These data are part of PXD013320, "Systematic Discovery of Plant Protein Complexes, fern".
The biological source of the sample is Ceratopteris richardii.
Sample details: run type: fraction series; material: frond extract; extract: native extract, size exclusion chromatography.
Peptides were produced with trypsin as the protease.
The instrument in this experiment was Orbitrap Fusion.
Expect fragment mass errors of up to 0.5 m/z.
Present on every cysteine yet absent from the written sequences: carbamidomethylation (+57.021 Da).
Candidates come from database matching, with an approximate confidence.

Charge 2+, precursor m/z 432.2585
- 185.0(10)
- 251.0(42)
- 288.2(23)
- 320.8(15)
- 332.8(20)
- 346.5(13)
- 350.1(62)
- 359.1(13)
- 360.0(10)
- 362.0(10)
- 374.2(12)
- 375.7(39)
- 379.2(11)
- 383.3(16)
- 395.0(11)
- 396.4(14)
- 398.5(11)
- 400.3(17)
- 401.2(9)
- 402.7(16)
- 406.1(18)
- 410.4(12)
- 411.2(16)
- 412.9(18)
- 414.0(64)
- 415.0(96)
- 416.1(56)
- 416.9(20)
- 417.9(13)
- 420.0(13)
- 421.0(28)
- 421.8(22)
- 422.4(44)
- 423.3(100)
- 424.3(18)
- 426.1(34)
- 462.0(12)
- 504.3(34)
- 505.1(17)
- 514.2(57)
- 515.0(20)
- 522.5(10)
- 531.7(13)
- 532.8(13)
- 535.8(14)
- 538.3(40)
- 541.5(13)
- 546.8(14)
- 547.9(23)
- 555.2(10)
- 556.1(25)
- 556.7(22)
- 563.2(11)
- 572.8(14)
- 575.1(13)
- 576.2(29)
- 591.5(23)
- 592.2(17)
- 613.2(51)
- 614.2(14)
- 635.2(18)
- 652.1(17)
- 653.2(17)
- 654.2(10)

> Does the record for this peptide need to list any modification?
The answer is no.

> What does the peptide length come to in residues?
7 residues long.

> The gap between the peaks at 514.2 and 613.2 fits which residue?
Subtraction gives 99.0, which matches the residue mass of valine (V) (99.1).

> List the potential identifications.
LHVPELR - 0.98

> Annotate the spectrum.
mz,ion
514.2,y4
613.2,y5 +V
375.7,y6++ +H
251.0,b2 +LH
350.1,b3 +V
576.2,b5 +PE
423.3,precursor-H2O++
515.0,y4 M+1
614.2,y5 M+1

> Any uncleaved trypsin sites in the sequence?
None were missed.

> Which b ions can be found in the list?
b2, b3 and b5.

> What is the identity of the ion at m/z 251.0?
It is b2 at m/z 251.0: the first 2 residues (LH), charge 1+.

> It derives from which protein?
V-type proton ATPase subunit C (KP509_20G066700, A0A8T2SJE8), residues 39 to 45.